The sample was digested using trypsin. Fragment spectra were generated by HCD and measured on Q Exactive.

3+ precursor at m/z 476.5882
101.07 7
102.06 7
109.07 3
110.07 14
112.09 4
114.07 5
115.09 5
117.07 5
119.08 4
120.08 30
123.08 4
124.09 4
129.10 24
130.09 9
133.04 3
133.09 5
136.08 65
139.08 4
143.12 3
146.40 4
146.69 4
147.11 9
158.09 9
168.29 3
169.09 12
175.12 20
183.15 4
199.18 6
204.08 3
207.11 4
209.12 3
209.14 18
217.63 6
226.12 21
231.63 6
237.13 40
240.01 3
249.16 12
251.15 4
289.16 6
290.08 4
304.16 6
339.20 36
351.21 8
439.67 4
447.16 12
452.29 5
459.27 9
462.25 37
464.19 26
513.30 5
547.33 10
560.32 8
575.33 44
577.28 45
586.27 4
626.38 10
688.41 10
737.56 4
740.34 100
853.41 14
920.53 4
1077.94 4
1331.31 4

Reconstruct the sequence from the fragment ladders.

Precursor at m/z 476.5882 and 3+, hence neutral mass 1426.743 Da.

The y series is read from the C-terminus and starts from water plus a proton (19.018):
y1 175.12: +156.10 = R
y2 304.16: +129.04 = E
y3 464.19: +160.03 = C(+57.02)
y4 577.28: +113.09 = L/I
y5 740.34: +163.06 = Y
y6 853.41: +113.07 = L/I
Last y ion to whole peptide (MH+): 574.34 = an unresolved gap

Reading the b ions from the N-terminus, with a proton (1.007) as the start:
b2 237.13: +236.12 = a gap that fits H + V (order open)
b4 462.25: +225.12 = a gap that fits P + Q (order open)
b5 575.33: +113.08 = L/I
b6 688.41: +113.08 = L/I

Putting the steps together: [gap 236.12][gap 225.12]LLYLC(+57.02)ER. This is not a full sequence. Mass does not tell L from I, so L stands for either.

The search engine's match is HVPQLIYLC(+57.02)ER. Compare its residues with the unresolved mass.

Gap 236.12 -> HV (236.127)
Gap 225.12 -> PQ (225.111)
Peptide mass: 1426.739 Da (calculated).

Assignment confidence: very strong
Peak assignments: y1 +R 175.12, y2 +E 304.16, y3 +C(+57.02) 464.19, y4 +L 577.28, y5 +Y 740.34, y6 +I 853.41, b2 +HV 237.13, b4 +PQ 462.25, b4^2 231.63, b5 +L 575.33, b6 +I 688.41, y1-17 158.09, y3-17 447.16, a2 209.14, a5 547.33, internal-PQ 226.12, internal-C(+57.02)E 290.08, internal-PQL 339.20, internal-PQLI 452.29, Q immonium 101.07, E immonium 102.06, H immonium 110.07, R-17 immonium 112.09, C(cam) immonium 133.04, Y immonium 136.08